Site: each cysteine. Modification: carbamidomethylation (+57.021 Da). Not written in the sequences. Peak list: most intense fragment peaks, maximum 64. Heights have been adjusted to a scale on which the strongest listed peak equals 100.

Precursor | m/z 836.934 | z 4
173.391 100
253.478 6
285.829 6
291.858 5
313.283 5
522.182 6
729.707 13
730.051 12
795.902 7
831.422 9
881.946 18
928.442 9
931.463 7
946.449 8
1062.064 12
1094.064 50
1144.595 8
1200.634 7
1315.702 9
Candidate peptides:
* SIADEVTMVIVPDLVTAATRPDGTIDLAM[Oxidation]WK: 45%
* SIADEVTMVIVPDLVTAATRPDGTIDLAMW[Oxidation]K: 10%
Measured neutral mass: 3343.707 Da
Matched peaks for the leading candidate: y20³⁺ 729.707 | y14²⁺ 795.902 | y15²⁺ 831.422 | y16²⁺ 881.946 | b9-H2O 928.442 | y17²⁺ 931.463 | b9 946.449 | y20-CH4SO²⁺ 1062.064 | y20²⁺ 1094.064

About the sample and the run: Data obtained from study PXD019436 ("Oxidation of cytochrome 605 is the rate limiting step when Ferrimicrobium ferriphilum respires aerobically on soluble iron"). Organism: Ferrimicrobium acidiphilum DSM 19497. Experimental condition: run type: fraction series; strain: DSM 19497; material: cells; fraction: basic reverse phase fraction 02. Protease: trypsin. The instrument in this experiment was Orbitrap Fusion; ions were fragmented by HCD.